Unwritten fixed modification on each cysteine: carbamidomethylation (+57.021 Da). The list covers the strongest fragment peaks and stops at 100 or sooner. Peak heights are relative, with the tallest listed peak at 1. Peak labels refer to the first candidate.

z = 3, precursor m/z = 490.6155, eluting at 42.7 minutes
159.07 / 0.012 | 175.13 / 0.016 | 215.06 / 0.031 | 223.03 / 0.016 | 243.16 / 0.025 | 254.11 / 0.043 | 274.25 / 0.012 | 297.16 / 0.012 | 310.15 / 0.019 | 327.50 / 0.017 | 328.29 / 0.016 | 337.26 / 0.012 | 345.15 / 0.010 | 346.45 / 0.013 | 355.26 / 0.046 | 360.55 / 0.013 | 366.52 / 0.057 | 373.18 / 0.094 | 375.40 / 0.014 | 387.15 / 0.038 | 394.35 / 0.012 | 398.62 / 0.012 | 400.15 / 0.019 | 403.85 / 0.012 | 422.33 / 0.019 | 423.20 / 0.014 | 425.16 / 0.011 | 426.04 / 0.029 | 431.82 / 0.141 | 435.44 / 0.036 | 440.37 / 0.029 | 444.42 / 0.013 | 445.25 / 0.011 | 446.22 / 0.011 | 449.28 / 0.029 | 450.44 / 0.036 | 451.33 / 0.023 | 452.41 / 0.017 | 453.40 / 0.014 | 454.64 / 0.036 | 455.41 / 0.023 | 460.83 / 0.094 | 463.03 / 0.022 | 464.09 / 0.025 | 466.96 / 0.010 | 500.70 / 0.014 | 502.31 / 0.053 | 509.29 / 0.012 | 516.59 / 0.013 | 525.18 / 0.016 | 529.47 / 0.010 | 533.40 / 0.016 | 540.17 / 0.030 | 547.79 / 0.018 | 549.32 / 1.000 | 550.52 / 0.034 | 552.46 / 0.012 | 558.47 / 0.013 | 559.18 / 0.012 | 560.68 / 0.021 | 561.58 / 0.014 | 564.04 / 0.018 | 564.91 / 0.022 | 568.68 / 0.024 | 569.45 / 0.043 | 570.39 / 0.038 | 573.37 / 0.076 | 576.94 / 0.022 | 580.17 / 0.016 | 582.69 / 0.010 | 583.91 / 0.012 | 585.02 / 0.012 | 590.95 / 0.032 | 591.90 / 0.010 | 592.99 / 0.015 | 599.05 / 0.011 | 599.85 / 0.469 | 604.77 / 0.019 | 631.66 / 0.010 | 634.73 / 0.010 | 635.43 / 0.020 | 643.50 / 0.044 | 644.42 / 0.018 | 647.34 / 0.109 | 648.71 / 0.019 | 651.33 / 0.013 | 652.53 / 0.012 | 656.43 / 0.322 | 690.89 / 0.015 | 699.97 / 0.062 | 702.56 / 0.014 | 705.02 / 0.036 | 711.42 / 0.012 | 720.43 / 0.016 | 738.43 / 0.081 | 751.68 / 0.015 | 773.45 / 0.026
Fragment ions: 502.31 is y4 | 573.37 is y5 +A | 773.45 is y7 +AE | 549.32 is y10^2 +PVK | 599.85 is y11^2 +T | 656.43 is y12^2 +L | 699.97 is y13^2 +S | 373.18 is b4 | 569.45 is b6 +PV | 449.28 is b9^2 +KAE | 647.34 is y12-H2O^2 | 355.26 is b4-H2O
Best hit: ASLTPVKAEADLVR
Match confidence: 0.99
Modified residues: none; Monoisotopic mass: 1468.8249 Da; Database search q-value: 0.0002; From protein: Rho GTPase-activating protein 39 (Arhgap39, P59281); Protein's organism: Mus musculus

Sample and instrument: Species listed for the study: Mus musculus and Rattus norvegicus. Sample conditions: material: brain membrane fraction; treatment: affinity purification with anti-RTN4R; method: Orbitrap Elite, CID top10. Protease used: trypsin. Fragments were measured at unit resolution, so match them within 0.5 m/z.